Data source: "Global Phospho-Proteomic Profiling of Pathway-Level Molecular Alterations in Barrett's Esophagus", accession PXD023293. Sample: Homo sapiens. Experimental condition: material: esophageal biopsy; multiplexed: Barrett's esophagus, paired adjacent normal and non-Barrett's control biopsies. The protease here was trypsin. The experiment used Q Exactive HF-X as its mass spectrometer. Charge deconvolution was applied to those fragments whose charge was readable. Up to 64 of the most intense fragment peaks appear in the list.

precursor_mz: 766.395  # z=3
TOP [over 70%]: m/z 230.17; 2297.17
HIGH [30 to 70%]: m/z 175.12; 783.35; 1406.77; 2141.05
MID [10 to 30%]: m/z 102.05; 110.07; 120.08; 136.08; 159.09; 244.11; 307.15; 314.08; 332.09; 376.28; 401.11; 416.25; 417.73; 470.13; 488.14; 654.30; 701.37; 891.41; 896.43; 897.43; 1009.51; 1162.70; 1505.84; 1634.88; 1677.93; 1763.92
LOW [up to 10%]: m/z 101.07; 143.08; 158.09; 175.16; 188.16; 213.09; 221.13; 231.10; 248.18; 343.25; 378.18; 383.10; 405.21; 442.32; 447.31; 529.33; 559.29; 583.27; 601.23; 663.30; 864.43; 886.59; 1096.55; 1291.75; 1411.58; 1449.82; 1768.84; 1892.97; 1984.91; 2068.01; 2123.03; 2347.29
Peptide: [+229.1629]-WIK[+229.1629]FEEDVEEETER (confidence 99%)
Molecular formula: C97[13C]8H159N21[15N]2O34
Theoretical neutral mass: 2296.1629 Da
Bonds covered: 11 of 13
Assignments:
mz,ion
102.05,imm. E
120.08,imm. F
158.09,y1-NH3
159.09,imm. W
175.12,y1
230.17,tag ion
405.21,y3
416.25,b1
529.33,b2
663.30,y5
886.59,b3
891.41,y7
1162.70,b5
1291.75,b6
1406.77,b7
1411.58,y11
1505.84,b8
1634.88,b9
1763.92,b10
1768.84,y12
1892.97,b11
2297.17,precursor